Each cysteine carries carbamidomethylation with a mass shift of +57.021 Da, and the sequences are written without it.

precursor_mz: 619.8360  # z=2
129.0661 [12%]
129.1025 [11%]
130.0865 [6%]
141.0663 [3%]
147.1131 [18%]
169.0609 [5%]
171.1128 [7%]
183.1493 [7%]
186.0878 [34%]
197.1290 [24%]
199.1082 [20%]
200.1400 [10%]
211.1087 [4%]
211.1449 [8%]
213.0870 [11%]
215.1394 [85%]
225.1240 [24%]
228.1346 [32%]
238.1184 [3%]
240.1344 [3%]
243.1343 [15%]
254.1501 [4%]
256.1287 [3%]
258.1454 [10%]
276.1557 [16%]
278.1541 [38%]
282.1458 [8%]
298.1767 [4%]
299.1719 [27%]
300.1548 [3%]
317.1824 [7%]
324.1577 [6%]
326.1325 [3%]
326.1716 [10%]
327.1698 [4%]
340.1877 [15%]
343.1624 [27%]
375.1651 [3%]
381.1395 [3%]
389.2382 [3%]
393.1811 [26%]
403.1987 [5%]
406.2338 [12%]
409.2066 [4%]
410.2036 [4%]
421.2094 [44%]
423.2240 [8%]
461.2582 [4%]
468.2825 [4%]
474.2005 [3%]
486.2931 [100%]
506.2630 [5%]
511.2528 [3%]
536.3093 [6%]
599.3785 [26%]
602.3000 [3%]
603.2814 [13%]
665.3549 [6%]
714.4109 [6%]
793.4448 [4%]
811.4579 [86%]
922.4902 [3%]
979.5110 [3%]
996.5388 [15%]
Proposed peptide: EIGQPDIPIEK
Conf.: 99%
Modifications: none
Molecular formula: C55H91N13O19
Explained intensity: 65%
Cleavages seen: 9 of 10
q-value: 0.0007
Source protein: Phosphoglycerate mutase (PGLYM, Q3S2I9)
Protein positions: 74-84
Taxon: Bombyx mori
Labelled peaks: 129.1025: y1-H2O | 130.0865: y1-NH3 | 147.1131: y1 | 171.1128: IG internal | 183.1493: IP-CO internal | 186.0878: GQ internal | 211.1449: IP internal | 213.0870: PD internal | 215.1394: a2 | 225.1240: b2-H2O | 243.1343: b2 | 258.1454: y2-H2O | 276.1557: y2 | 282.1458: b3-H2O | 299.1719: IGQ internal | 300.1548: b3 | 326.1716: PDI internal | 340.1877: PIE internal | 389.2382: y3 | 406.2338: y7++ | 410.2036: b4-H2O | 423.2240: PDIP internal | 461.2582: y8-H2O++ | 468.2825: y4-H2O | 486.2931: y4 | 536.3093: PDIPI internal | 599.3785: y5 | 665.3549: PDIPIE internal | 714.4109: y6 | 793.4448: y7-H2O | 811.4579: y7 | 922.4902: y8-NH3 | 979.5110: y9-NH3 | 996.5388: y9

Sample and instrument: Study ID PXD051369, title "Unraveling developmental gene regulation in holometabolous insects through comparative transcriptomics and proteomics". The specimen is from Bombyx mori. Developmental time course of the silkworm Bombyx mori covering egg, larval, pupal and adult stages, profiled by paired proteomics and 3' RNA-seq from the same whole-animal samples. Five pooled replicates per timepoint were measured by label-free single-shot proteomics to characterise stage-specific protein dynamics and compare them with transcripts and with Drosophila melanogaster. Recorded for this sample: material: whole animal; time: pupa, day 3 post-pupation; stage: pupa. Protease: trypsin. The spectra come from Orbitrap Exploris 480, and fragmentation was by HCD.